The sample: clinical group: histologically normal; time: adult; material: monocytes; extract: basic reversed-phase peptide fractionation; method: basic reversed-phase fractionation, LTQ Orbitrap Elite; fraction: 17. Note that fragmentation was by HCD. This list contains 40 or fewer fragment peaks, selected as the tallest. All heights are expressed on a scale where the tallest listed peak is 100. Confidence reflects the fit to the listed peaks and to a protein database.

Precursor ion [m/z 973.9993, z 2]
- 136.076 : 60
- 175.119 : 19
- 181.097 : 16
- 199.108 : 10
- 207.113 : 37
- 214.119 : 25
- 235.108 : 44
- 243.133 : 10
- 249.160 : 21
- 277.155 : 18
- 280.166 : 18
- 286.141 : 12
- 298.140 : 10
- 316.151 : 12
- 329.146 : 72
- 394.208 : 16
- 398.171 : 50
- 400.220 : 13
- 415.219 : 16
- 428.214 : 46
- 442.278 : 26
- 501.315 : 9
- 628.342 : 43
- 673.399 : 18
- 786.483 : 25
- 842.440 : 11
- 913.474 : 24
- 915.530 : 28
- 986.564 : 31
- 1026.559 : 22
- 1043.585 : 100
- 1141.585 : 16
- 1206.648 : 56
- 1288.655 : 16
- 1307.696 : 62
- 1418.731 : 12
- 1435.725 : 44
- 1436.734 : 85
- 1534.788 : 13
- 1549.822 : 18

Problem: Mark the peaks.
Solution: Imm-Y (136.076) | y1 (175.119) | a2 (207.113) | internal NV (214.119) | b2 (235.108) | internal LE (243.133) | internal YL-CO (249.160) | internal YL (277.155) | b3 (398.171) | internal LTAN (400.220) | internal AELT (415.219) | y4 (501.315) | y6 (673.399) | y7 (786.483) | y8 (915.530) | y9 (986.564) | y10-NH3 (1026.559) | y10 (1043.585) | y11 (1206.648) | y12 (1307.696) | y13-H2O (1418.731) | y13 (1436.734) | y14 (1549.822)

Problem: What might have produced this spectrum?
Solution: SFYLETYGAELTANVLR 0.99